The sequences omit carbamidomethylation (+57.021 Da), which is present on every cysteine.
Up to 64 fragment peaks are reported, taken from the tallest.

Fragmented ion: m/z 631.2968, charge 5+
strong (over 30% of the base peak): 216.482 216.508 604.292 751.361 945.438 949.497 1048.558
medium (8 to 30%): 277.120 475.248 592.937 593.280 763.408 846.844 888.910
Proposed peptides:
- DFKRPQASQTDSHDYLYYSVFEEAQK (0.60)
Measured neutral mass: 3151.448 Da
Assigned peaks:
* 475.25 = y4
* 604.29 = y5 +E
* 751.36 = y6 +F
* 888.91 = b15++
* 592.94 = b15+++
* 945.44 = b16++ +L
* 277.12 = int. FE

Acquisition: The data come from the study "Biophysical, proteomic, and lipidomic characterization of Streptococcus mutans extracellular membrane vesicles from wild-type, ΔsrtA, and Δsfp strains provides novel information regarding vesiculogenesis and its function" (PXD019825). The sample under study is from Streptococcus mutans serotype C. Recorded for this sample: material: cytoplasmic membrane; medium: Terleckyj defined medium; genotype: sfp deletion. Proteins were cut into peptides with trypsin. Acquisition was done on Q Exactive HF.